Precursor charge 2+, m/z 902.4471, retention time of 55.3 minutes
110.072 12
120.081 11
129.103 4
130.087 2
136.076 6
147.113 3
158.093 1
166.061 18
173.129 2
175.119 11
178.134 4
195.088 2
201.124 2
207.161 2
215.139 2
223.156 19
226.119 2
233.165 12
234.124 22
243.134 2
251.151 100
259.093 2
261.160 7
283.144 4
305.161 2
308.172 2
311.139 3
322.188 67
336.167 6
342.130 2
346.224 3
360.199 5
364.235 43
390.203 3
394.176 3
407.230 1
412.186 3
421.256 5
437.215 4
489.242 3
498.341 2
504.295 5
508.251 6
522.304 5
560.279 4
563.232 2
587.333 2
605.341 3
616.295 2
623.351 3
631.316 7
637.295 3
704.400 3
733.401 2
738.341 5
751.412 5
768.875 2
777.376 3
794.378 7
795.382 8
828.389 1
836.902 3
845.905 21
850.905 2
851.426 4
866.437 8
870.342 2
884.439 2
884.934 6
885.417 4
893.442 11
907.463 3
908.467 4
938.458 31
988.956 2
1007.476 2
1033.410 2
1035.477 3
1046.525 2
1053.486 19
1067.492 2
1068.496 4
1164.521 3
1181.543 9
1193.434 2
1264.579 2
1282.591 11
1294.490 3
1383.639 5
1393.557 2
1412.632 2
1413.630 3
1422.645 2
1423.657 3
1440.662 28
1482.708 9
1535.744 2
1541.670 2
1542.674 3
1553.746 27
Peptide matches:
1) LHLGTTQN[Deamidated]SLTEADFR 99%
Mods: deamidation on N8; Theoretical neutral mass: 1802.8799 Da; Bonds covered: 15 of 15; Measured neutral mass: 1802.880 Da; Stretches of unproven order: none
Fragment matches: 110.07 -> immonium H, 120.08 -> immonium F, 158.09 -> y1-NH3+, 173.13 -> internal-SL-CO, 175.12 -> y1+, 201.12 -> internal-SL, 215.14 -> internal-LT, 223.16 -> a2+, 251.15 -> b2+, 305.16 -> y2-NH3+, 308.17 -> internal-HLG, 322.19 -> y2+, 346.22 -> b3-H2O+, 364.24 -> b3+, 421.26 -> b4+, 437.22 -> y3+, 504.30 -> b5-H2O+, 508.25 -> y4+, 522.30 -> b5+, 605.34 -> b6-H2O+, 623.35 -> b6+, 637.30 -> y5+, 733.40 -> b7-H2O+, 738.34 -> y6+, 751.41 -> b7+, 777.38 -> y14++, 836.90 -> y15-H2O++, 845.91 -> y15++, 851.43 -> y7+, 866.44 -> b8+, 893.44 -> parent-H2O++, 938.46 -> y8+, 1035.48 -> y9-H2O+, 1053.49 -> y9+, 1164.52 -> y10-NH3+, 1181.54 -> y10+, 1264.58 -> y11-H2O+, 1282.59 -> y11+, 1383.64 -> y12+, 1422.65 -> y13-H2O+, 1423.66 -> y13-H2O+ iso1, 1440.66 -> y13+, 1482.71 -> b14+, 1535.74 -> y14-H2O+, 1553.75 -> y14+
Probably co-isolated: FLEETNC[Carbamidomethyl]LYAAEGQR (2+), giving 261.16 -> b2+, 360.20 -> y3+, 390.20 -> b3+, 489.24 -> y4+, 560.28 -> y5+, 631.32 -> y6+, 794.38 -> y7+, 907.46 -> y8+, 1067.49 -> y9+

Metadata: Sample from Homo sapiens. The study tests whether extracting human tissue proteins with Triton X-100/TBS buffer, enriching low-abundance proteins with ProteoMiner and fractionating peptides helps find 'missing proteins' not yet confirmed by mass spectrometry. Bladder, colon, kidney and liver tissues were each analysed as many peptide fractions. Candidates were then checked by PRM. Sample conditions: material: bladder tissue; method: LC-MS/MS, Q Exactive HF. enzyme=trypsin. Fragmentation was done with HCD.